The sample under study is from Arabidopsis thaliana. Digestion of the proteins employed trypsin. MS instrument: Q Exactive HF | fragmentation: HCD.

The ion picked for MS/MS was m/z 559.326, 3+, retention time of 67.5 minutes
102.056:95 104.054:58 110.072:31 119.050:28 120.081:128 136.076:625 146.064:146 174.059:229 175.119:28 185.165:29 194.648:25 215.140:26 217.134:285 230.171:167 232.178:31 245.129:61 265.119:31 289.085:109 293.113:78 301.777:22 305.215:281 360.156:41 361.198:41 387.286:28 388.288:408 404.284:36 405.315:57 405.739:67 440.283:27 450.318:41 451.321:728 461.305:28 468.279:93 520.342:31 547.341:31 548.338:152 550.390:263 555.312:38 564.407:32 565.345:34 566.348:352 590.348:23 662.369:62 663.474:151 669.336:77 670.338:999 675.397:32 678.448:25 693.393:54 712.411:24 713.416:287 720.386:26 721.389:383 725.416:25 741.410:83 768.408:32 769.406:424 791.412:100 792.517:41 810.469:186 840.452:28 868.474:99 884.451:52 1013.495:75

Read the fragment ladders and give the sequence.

The neutral mass calculated from the precursor m/z 559.326 and charge 3+ is 1674.956 Da.

y ladder from the C-terminus, baseline water + proton = 19.018:
y1 451.321: +432.303 = K(+304.21)
y2 550.390: +99.069 = V
y3 663.474: +113.084 = L/I
y4 792.517: +129.043 = E
End of the y ladder to MH+: 883.45 = a gap that this step does not resolve

Stepping through the b ions from the N-terminus, beginning from a proton (1.007):
b1 174.059: +173.052 = M with the terminal +42.01
b2 289.085: +115.026 = D
b3 721.389: +432.304 = K(+304.21)
b4 884.451: +163.062 = Y
b5 1013.495: +129.044 = E
From the last b ion up to MH+ less water: 644.46 = a gap that this step does not resolve

The peptide comes out as (ac)-MDK(tmtpro)YELVK(tmtpro), calculated mass 1674.951 Da. Note that the steps do not separate L from I.

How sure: 99%
Fragment ions:
102.056: imm E
104.054: imm M
136.076: imm Y
146.064: a1+
174.059: b1+
289.085: b2+
305.215: intact tag
361.198: b3++
451.321: y1+
550.390: y2+
663.474: y3+
693.393: a3+
721.389: b3+
725.416: internal K(tmtpro)YE
792.517: y4+
884.451: b4+
1013.495: b5+
Likely co-fragmented peptide: (tmtpro)-YSDVVPFDK(tmtpro) (3+, m/z 559.98): b2+ 555.312, y2+ 566.348, b3+ 670.338, y3+ 713.416, b4+ 769.406, y4+ 810.469, b5+ 868.474